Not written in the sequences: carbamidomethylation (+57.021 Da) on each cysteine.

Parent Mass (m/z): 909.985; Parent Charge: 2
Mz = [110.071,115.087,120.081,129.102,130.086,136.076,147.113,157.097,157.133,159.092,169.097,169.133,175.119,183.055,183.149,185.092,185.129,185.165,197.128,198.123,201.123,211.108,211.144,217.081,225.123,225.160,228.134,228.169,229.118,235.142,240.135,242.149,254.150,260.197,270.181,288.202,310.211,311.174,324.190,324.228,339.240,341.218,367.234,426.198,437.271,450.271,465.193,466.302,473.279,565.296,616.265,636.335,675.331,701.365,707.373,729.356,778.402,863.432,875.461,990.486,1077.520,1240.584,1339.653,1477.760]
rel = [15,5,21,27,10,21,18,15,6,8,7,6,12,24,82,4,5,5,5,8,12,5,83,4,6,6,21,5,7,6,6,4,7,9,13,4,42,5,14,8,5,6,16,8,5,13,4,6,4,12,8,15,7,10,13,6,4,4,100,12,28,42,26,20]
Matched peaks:
147.113 → y1 +K
260.197 → y2 +L
450.271 → y3 +W(kyn)
565.296 → y4 +D
636.335 → y5 +A
707.373 → y6 +A
778.402 → y7 +A
875.461 → y8 +P
990.486 → y9 +D
1077.520 → y10 +S
1240.584 → y11 +Y
1339.653 → y12 +V
157.097 → b2 +GV
270.181 → b3 +L
367.234 → b4 +P
130.086 → y1-NH3
129.102 → a2
339.240 → a4
169.097 → internal PA
183.149 → internal LP-CO
211.144 → internal LP
240.135 → internal PAA
310.211 → internal VLP
311.174 → internal PAAA
324.228 → internal LPI
426.198 → internal PAAAD
473.279 → internal PIVY
675.331 → internal PIVYSD
136.076 → imm Y
159.092 → imm W
Candidates:
- GVLPIVYSDPAAADW(kyn)LK | 90%
Formula: C85H131N19O25
Monoisotopic mass: 1817.9564 Da
Intensity explained: 70%
Source protein: Pyruvate kinase (LOC118281561, A0A2H1V6Z8)
Residues: 473-489
Precursor neutral mass: 1817.955 Da
Stretches of unproven order: G1-V2

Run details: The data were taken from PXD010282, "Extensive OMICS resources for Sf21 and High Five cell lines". The study covers Spodoptera frugiperda and Trichoplusia ni. Conditions of this sample: strain: Sf21; material: cells; extract: tryptic peptides, high pH reversed-phase prefractionated; method: MaxQuant Andromeda peak list, HCD FTMS. The peptides come from proteins digested with trypsin. Where isotope peaks gave a fragment's charge, it was converted to its singly charged m/z.